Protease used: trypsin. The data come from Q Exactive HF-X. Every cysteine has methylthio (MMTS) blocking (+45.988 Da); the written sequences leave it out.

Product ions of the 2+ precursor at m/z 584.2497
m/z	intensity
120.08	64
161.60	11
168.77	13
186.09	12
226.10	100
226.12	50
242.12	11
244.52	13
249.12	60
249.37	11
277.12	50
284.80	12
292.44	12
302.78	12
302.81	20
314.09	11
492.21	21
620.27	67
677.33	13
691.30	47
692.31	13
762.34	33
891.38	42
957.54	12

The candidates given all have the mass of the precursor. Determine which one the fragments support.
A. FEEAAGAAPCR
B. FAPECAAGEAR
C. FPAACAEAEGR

Candidate A. Ion types: b and y; matched: 6 for A, 0 for B and 0 for C.

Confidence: 99%
Interpreted peaks: imm(F) at 120.08, a2 at 249.12, b2 at 277.12, y4 at 492.21, y6 at 620.27, y7 at 691.30, y8 at 762.34, y9 at 891.38